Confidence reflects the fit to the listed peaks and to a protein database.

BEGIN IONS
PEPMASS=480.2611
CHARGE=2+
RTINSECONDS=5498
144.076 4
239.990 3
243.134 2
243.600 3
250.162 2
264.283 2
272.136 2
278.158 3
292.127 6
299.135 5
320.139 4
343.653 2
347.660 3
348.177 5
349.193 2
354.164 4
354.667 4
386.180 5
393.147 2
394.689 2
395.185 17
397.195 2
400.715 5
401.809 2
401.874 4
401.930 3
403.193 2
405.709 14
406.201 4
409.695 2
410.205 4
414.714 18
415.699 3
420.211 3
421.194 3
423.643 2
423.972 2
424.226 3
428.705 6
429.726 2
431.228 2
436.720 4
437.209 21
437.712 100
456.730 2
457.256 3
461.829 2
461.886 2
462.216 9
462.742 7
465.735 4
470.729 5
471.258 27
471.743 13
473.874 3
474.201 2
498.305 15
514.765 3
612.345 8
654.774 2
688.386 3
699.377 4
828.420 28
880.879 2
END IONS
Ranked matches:
#1 DRLINSEL, confident, 99%
Monoisotopic mass: 958.5084 Da | Error: -0.7 ppm | Matched intensity: 35% | Cleavages seen: 5 of 7 | From protein: Heparan-alpha-glucosaminide N-acetyltransferase (HGSNAT, Q68CP4) | Organism: Homo sapiens | Observed mass: 958.508 Da
Assigned peaks: 348.177 = y3 | 462.216 = y4 | 688.386 = y6 | 272.136 = b2 | 498.305 = b4 | 612.345 = b5 | 699.377 = b6 | 828.420 = b7 | 414.714 = b7++ | 243.134 = y2-H2O | 405.709 = b7-H2O++ | 406.201 = b7-NH3++ | 471.258 = prec-H2O++ | 471.743 = prec-NH3++

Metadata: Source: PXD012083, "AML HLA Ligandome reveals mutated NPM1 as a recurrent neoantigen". Taxonomy: Homo sapiens. Sample conditions: material: peripheral blood mononuclear cells; clinical group: acute myeloid leukemia; extract: HLA-bound peptides (immunoprecipitation). A protease was not used on the sample before the peptides were measured. Note that fragmentation was by CID.